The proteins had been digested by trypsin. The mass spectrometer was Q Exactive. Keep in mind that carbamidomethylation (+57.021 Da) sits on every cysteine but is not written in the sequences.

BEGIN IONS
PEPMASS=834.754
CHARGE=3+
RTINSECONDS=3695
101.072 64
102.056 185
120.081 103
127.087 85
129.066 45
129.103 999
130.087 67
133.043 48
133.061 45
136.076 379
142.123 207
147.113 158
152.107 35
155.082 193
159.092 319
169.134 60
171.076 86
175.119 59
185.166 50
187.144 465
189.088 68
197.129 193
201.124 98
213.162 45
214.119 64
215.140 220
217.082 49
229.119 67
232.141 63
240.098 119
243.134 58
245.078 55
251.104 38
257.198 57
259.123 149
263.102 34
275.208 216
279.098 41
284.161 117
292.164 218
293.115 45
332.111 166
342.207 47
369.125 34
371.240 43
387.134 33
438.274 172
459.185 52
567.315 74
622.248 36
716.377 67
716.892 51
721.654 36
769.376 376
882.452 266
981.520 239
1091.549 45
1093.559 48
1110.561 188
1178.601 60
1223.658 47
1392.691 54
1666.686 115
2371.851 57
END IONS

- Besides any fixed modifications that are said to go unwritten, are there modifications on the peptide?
  None.

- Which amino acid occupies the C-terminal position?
  Lysine [K].

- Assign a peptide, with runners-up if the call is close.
  ITSEQNYKEWLEVLSDEYKK
Confidence in the match: 0.99

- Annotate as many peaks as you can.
  101.072 imm. Q, 102.056 imm. E, 129.103 y1-H2O, 130.087 y1-NH3, 136.076 imm. Y, 147.113 y1, 159.092 imm. W, 171.076 int(TS-H2O), 185.166 int(VL-CO), 187.144 a2, 189.088 int(TS), 197.129 b2-H2O, 201.124 int(LS), 213.162 int(VL), 215.140 b2, 217.082 int(SE), 229.119 int(EV), 243.134 int(LE), 245.078 int(DE), 257.198 y2-H2O, 275.208 y2, 284.161 y4^2, 292.164 int(YK), 293.115 int(EY), 332.111 int(SDE), 438.274 y3, 459.185 int(SEQN), 567.315 y4, 769.376 y6, 882.452 y7, 981.520 y8, 1093.559 y9-NH3, 1110.561 y9, 1223.658 y10, 1392.691 b11

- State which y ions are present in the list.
  y1, y2, y3, y4, y6, y7, y8, y9 and y10.